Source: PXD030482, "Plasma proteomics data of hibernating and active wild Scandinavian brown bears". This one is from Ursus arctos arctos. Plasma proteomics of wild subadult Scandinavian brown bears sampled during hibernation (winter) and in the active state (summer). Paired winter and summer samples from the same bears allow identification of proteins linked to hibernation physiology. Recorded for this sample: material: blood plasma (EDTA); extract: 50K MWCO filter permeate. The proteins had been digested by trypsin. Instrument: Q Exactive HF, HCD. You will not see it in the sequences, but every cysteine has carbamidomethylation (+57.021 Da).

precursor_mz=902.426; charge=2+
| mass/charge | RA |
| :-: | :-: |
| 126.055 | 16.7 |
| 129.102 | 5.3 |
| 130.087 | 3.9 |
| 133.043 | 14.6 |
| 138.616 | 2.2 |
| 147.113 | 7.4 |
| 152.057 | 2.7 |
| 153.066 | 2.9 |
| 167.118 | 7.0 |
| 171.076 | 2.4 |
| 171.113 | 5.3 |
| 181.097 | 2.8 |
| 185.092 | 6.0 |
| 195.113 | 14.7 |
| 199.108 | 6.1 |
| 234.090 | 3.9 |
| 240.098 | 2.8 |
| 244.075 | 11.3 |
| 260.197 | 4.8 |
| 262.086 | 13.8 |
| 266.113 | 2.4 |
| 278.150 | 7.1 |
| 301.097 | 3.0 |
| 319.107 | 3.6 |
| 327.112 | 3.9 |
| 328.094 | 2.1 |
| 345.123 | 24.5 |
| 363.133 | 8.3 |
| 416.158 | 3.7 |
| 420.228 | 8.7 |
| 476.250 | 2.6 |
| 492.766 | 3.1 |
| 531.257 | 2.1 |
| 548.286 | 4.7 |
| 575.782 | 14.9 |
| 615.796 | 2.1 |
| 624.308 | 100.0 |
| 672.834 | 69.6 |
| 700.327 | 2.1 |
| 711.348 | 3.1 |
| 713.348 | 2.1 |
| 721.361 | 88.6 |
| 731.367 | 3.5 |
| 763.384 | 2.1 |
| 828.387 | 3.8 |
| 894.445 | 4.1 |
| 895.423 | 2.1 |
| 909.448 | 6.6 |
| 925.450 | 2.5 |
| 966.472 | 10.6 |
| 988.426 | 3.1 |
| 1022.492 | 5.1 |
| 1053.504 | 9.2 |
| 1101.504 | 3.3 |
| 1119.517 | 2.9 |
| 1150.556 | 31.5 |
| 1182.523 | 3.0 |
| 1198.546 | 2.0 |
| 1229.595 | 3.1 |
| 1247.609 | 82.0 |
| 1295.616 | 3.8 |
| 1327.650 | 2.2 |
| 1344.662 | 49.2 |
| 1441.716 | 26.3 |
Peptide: CTTPPPPSGPTYQCLK (confident, 99%)
PTMs: only the fixed ones | Molecular formula: C78H122N20O25S2
Ions assigned:
129.10	y1-H2O
130.09	y1-NH3
133.04	a1
147.11	y1
167.12	int PP-CO
171.11	int TP-CO
181.10	int TP-H2O
185.09	int PS
195.11	int PP
199.11	int TP
234.09	a2
244.08	b2-H2O
260.20	y2
262.09	b2
345.12	b3-H2O
363.13	b3
420.23	y3
476.25	int PPPPS
531.26	y4-NH3
548.29	y4
575.78	y10 2+
615.80	y11-NH3 2+
624.31	y11 2+
672.83	y12 2+
711.35	y5
721.36	y13 2+
909.45	y7
966.47	y8
1053.50	y9
1150.56	y10
1229.60	y11-H2O
1247.61	y11
1344.66	y12
1441.72	y13